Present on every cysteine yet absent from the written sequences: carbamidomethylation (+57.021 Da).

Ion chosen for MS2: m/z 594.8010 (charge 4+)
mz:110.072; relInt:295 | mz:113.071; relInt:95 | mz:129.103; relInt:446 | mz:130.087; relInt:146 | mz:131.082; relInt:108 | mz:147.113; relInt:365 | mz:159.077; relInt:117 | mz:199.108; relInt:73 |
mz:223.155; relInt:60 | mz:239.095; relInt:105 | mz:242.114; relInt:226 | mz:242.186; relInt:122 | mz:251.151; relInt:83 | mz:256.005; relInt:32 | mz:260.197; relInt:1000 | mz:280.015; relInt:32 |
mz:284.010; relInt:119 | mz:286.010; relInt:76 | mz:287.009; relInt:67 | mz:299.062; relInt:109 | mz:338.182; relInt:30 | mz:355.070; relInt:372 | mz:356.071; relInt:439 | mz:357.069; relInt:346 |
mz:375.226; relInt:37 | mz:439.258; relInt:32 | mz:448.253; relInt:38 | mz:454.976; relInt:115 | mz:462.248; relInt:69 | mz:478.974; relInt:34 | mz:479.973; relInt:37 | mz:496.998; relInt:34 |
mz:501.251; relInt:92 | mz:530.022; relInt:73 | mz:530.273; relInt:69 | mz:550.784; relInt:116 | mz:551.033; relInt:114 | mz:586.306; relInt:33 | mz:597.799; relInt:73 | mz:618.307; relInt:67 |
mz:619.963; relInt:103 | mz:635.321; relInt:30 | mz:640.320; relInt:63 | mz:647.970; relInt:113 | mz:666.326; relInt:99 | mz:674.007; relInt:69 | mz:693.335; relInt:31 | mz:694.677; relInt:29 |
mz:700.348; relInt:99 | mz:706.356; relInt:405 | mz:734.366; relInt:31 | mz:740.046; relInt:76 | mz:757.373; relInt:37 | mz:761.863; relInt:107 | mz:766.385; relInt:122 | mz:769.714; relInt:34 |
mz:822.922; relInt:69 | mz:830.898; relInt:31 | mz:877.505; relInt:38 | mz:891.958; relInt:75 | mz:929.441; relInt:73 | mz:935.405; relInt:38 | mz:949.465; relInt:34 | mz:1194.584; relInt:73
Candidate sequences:
- ASTPTHHLSLHSDDSSTKVDIK (0.99)
PTMs: none
Calculated mass: 2375.1717 Da
Precursor mass error: +1.3 ppm
Explained intensity: 57%
Bond coverage: 13 of 21
Protein: Cerebral cavernous malformations 2 protein (CCM2, Q9BSQ5)
Protein's organism: Homo sapiens
Residues the ladder does not order: A1-S2, S9-L10, S15-V19
Peak assignments: 110.072 [H immonium], 129.103 [y1-H2O], 130.087 [y1-NH3], 131.082 [a2], 147.113 [y1], 159.077 [b2], 199.108 [int(TP)], 223.155 [int(HL-CO)], 242.114 [b3-H2O], 242.186 [y2-H2O], 251.151 [int(HL)], 260.197 [y2], 338.182 [int(HLS)], 375.226 [y3], 439.258 [y8++], 530.022 [y19++++], 530.273 [y19++++ M+1], 597.799 [y11++], 635.321 [b12++], 640.320 [y17+++], 666.326 [y12++], 674.007 [y18+++], 706.356 [y19+++], 740.046 [y20+++], 757.373 [y14-H2O++], 766.385 [y14++], 822.922 [y15++], 877.505 [y8], 1194.584 [y11]

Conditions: The sample comes from Homo sapiens. These are HCD spectra.